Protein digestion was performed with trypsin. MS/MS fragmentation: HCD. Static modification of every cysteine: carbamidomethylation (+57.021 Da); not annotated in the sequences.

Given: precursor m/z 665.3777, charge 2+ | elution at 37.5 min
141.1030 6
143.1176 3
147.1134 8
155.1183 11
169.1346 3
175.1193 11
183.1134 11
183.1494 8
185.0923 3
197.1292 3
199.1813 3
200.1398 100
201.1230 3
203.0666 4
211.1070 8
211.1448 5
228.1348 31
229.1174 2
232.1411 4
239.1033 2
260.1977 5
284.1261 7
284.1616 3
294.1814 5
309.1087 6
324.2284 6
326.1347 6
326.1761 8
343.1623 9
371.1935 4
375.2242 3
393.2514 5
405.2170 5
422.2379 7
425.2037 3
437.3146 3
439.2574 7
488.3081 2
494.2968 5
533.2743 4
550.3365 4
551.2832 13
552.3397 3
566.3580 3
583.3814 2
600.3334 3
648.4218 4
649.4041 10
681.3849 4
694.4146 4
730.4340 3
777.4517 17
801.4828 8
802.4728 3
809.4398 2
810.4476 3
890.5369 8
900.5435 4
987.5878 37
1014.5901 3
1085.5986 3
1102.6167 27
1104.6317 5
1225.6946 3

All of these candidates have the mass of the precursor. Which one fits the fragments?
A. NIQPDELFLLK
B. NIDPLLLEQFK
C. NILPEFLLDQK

B. Matching the b and y ions to the spectrum gives 5 for A, 11 for B and 3 for C.

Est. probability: 99%
Peak annotations: y1 = 147.1134, int. PL-CO = 183.1494, a2 = 200.1398, int. ID-CO = 201.1230, b2-NH3 = 211.1070, int. PL = 211.1448, b2 = 228.1348, int. ID = 229.1174, y2 = 294.1814, int. PLL = 324.2284, b3-NH3 = 326.1347, b3 = 343.1623, int. LEQ = 371.1935, y3-NH3 = 405.2170, y3 = 422.2379, int. PLLL = 437.3146, int. IDPL = 439.2574, y8++ = 494.2968, y4-H2O = 533.2743, y4 = 551.2832, int. PLLLE = 566.3580, int. PLLLEQ = 694.4146, y6 = 777.4517, y7 = 890.5369, y8 = 987.5878, y9-NH3 = 1085.5986, y9 = 1102.6167